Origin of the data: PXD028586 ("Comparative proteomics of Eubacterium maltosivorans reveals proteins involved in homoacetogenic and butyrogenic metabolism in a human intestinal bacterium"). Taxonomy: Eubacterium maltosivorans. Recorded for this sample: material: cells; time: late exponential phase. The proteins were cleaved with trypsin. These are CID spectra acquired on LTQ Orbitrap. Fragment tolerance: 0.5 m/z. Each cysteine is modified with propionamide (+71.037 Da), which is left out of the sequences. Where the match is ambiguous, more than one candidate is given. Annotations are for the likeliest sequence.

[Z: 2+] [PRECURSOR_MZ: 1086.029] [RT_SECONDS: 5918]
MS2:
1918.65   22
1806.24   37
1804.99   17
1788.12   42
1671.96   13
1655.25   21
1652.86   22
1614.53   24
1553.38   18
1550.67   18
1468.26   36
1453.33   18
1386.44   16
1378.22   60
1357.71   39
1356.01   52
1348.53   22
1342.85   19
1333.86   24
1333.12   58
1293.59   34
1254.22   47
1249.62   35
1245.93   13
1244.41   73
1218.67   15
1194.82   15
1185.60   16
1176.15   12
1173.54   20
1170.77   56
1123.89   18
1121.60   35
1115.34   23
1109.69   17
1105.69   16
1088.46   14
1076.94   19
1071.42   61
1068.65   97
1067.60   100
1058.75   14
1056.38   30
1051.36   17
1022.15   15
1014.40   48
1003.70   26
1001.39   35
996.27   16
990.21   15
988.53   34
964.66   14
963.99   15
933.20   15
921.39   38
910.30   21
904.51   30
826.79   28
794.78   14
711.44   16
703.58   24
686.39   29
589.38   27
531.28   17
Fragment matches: 686.39: y6 | 826.79: y14²⁺ | 1001.39: b8 | 1003.70: y17-H2O²⁺ | 1056.38: y9 | 1076.94: precursor-H2O²⁺ | 1115.34: b9 | 1170.77: y10 | 1333.86: y11 | 1386.44: b11 | 1614.53: b13 | 1652.86: y14
Top hit: FIEEVGYYNPCVEPAELK
How sure: fairly high, 90%
Intensity explained: 18%; Bond coverage: 7 of 17; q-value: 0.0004; Organism: Eubacterium maltosivorans; Observed mass: 2170.043 Da